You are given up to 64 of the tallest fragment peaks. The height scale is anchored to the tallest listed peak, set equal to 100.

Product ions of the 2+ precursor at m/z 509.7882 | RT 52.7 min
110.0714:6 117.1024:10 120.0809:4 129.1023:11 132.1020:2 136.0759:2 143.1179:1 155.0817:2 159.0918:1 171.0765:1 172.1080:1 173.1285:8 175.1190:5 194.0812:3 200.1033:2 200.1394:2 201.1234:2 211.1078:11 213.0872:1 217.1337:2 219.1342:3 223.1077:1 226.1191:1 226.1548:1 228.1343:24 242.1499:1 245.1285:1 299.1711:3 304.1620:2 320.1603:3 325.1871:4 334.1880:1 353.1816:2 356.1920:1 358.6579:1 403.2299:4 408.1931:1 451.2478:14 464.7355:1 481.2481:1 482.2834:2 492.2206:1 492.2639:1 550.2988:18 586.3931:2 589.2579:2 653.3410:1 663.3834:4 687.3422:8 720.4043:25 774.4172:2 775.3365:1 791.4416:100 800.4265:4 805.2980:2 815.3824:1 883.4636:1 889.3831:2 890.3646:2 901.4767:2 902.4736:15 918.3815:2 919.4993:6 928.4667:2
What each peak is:
ion	m/z
y1+	175.12
y2+	304.16
y3+	403.23
y4+	550.30
y5+	663.38
y6+	720.40
y7+	791.44
y8+	919.50
b2+	228.13
b3+	299.17
b4+	356.19
y7-NH3+	774.42
y8-NH3+	902.47
y8-H2O++	451.25
b2-NH3+	211.11
a2+	200.14
internal QA-CO	172.11
internal QA	200.10
internal AGI	242.15
immonium F	120.08
Putative peptide: VQAGIFVER - 0.99
Modifications: none | Theoretical neutral mass: 1017.5607 Da | Mass error: +1.1 ppm | Measured neutral mass: 1017.562 Da

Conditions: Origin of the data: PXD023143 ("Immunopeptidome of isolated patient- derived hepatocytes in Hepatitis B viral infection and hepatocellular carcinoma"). This sample is of Homo sapiens origin. Sample details: extract: HLA-I bound peptides (immunoprecipitation). The experiment did not involve protease digestion of the sample. The measurements used Orbitrap Fusion Lumos as the mass spectrometer and HCD for fragmentation.